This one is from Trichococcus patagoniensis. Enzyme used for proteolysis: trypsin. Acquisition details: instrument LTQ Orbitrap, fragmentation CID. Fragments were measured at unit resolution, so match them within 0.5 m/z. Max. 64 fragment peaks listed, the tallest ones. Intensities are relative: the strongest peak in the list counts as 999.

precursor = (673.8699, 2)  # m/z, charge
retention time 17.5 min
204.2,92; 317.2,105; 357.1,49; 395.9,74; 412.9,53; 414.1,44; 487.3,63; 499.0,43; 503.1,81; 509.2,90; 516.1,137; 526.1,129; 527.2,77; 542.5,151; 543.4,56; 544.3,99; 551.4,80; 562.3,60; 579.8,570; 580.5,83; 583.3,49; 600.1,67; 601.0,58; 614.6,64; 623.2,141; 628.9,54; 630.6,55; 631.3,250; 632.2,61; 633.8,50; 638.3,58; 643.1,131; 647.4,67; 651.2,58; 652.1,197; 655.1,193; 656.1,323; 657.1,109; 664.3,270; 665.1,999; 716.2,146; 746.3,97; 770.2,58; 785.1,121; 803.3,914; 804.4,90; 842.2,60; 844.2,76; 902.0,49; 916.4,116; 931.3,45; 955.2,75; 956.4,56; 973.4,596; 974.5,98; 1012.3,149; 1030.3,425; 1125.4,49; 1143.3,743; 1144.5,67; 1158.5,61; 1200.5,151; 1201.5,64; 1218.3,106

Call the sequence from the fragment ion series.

Neutral precursor mass: 1345.725 Da, from m/z 673.8699 at charge 2+.

From a start of water plus a proton (19.018), the y ions read from the C-terminal end:
y? 317.2: +298.2 = a gap, left open
y? 503.1: +185.9 = a gap (could be W, or A + D, or E + G, or S + V, in either order)
y? 631.3: +128.2 = K/Q
y? 746.3: +115.0 = D
y? 803.3: +57.0 = G
y? 916.4: +113.1 = L/I
y? 973.4: +57.0 = G
y? 1158.5: +185.1 = a gap (could be A + N, or G + K/Q, in either order)
Mass difference, last y ion to MH+: 188.2 = a gap (could be G + M, or S + T, in either order)

b ladder, read from the N-terminal end, beginning with a proton (1.007):
b? 544.3: +543.3 = a gap, left open
b? 716.2: +171.9 = a gap (could be A + T, or D + G, in either order)
b? 844.2: +128.0 = K/Q
b? 931.3: +87.1 = S
b? 1030.3: +99.0 = V
b? 1143.3: +113.0 = L/I
b? 1200.5: +57.2 = G
Beyond the last b ion, up to the whole peptide (MH+, less water): 128.2 = K/Q

Sequence with mass gaps: <188.2><185.1>GLGD(K/Q)SVLG(K/Q). Leu and Ile weigh the same, so both are written L.

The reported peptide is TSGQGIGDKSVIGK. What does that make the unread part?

The gap of 188.2 is TS, calculated 188.080.
The gap of 185.1 is GQ, calculated 185.080.
The peptide's calculated mass is 1345.720 Da.

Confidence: almost certain
Matched peaks:
y3 +IGK: 317.2
y5 +SV: 503.1
y6 +K: 631.3
y7 +D: 746.3
y8 +G: 803.3
y9 +I: 916.4
y10 +G: 973.4
y10^2: 487.3
y11^2 +Q: 551.4
y12 +G: 1158.5
y12^2: 579.8
y13^2 +S: 623.2
b6: 544.3
b8 +GD: 716.2
b9 +K: 844.2
b10 +S: 931.3
b11 +V: 1030.3
b12 +I: 1143.3
b13 +G: 1200.5
b4-NH3: 357.1
b5-H2O: 412.9
b6-H2O: 526.1
b11-H2O: 1012.3
a6 or b11^2: 516.1
parent-H2O^2: 665.1
y6 M+1: 632.2
y8 M+1: 804.4
y10 M+1: 974.5
b12 M+1: 1144.5
b13 M+1: 1201.5